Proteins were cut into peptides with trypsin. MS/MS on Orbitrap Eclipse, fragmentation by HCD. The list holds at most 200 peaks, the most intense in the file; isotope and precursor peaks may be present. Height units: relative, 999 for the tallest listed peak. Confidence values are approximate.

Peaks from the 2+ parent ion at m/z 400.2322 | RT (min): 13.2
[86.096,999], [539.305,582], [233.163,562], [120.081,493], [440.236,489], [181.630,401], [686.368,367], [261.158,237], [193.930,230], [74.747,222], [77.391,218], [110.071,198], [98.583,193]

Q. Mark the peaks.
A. 86.10 (immonium L/I), 539.31 (y5), 233.16 (a2), 120.08 (immonium F), 440.24 (y4), 686.37 (y6), 261.16 (b2), 110.07 (immonium H)

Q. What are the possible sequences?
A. {"IFVAGHR": "secure, 98%"}

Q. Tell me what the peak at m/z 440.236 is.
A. The peak at m/z 440.236 is y4: the last 4 residues (AGHR), charge 1+.

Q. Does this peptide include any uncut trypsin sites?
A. It has none.

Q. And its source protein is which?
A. GDP-L-fucose synthase 1 (GER1, O49213), residues 19 to 25 (shared; other genes: 8).

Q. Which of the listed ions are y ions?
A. y4, y5 and y6.